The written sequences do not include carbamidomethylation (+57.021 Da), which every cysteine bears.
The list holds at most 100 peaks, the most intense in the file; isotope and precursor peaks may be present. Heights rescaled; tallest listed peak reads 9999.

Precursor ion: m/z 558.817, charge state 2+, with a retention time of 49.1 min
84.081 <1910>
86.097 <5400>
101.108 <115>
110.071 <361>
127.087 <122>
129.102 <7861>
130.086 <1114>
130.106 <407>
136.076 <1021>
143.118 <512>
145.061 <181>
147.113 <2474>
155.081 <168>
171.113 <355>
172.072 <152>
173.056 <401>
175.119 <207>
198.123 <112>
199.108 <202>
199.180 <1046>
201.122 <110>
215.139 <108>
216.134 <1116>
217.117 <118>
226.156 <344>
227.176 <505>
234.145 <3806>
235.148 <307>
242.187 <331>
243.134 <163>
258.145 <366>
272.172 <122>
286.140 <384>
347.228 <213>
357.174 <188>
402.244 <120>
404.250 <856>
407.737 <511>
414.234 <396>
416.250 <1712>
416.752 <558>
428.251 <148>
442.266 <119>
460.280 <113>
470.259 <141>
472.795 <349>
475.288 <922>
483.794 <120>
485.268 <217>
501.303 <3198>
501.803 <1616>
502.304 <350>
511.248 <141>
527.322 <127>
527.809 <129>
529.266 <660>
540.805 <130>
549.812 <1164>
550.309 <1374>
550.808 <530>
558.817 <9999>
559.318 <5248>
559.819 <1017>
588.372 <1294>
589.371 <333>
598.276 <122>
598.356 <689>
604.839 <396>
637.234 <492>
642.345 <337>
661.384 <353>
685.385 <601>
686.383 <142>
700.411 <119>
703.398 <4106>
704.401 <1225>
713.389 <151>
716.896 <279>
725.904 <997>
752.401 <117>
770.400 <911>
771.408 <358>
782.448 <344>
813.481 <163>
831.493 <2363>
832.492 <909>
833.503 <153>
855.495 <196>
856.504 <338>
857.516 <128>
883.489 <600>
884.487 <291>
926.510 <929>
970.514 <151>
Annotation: 84.08: K-NH3 immonium, 86.10: L/I immonium, 101.11: K immonium, 129.10: y1-H2O, 130.09: y1-NH3, 130.11: y1-H2O 13C, 143.12: int. GL-CO, 145.06: a2, 147.11: y1, 171.11: int. GL, 173.06: b2, 201.12: int. LS, 216.13: y2-H2O, 217.12: y2-NH3, 234.15: y2, 235.15: y2 13C, 242.19: int. LK, 258.15: a3, 286.14: b3, 347.23: y3, 357.17: int. DLAG, 404.25: y4, 407.74: y8-NH3 2+, 414.23: b4, 416.25: y8 2+, 416.75: y8 2+ 13C, 428.25: int. KDLA, 472.80: y9 2+, 475.29: y5, 501.30: y10 2+, 501.80: y10 2+ 13C, 502.30: y10 2+ 13C2, 511.25: b5-H2O, 529.27: b5, 549.81: parent-H2O 2+, 550.31: parent-H2O 2+ 13C, 550.81: parent-H2O 2+ 13C2, 558.82: parent 2+, 559.32: parent 2+ 13C, 559.82: parent 2+ 13C2, 588.37: y6, 589.37: y6 13C, 642.35: b6, 685.39: y7-H2O, 686.38: y7-H2O 13C, 703.40: y7, 704.40: y7 13C, 713.39: b7, 752.40: b8-H2O, 770.40: b8, 771.41: b8 13C, 813.48: y8-H2O, 831.49: y8, 832.49: y8 13C, 855.50: a9, 883.49: b9, 884.49: b9 13C, 970.51: b10
Ranked matches:
1) DGLKDLAGLSK (99%)
Modified residues: none
Theoretical neutral mass: 1115.6186 Da
Intensity explained: 87%
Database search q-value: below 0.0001
Observed mass: 1115.619 Da
Residues the ladder does not order: none

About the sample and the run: The biological material was derived from Nasonia vitripennis. Proteins were digested with trypsin. Acquisition instrument: Q Exactive HF.